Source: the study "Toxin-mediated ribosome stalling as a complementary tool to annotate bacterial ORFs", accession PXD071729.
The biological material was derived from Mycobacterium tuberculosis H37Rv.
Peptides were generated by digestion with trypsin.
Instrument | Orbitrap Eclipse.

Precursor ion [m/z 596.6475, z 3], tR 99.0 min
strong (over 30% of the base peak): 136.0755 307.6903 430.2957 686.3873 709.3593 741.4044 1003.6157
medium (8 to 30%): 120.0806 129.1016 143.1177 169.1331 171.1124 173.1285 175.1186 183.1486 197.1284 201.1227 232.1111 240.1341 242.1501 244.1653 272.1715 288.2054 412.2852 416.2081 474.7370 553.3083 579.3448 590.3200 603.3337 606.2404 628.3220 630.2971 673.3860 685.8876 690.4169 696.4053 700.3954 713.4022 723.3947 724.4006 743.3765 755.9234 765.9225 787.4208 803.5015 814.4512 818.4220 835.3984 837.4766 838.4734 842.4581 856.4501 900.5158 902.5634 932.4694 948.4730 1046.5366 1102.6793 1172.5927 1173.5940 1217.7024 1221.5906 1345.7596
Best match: VTGIPVGDLITHEHGDK (weak)
Marked peaks: y11 1221.5906, y13++ 709.3593, b2 201.1227, y1-H2O 129.1016, b3-H2O 240.1341, a2 173.1285
Apparently also in the isolation window: LGAAMGADVTVLSQSLKK (3+, m/z 597.00): b2 171.1124, b3 242.1501, y6 690.4169, y7 803.5015, y8 902.5634, y9 1003.6157, y10 1102.6793, y11 1217.7024, y13 1345.7596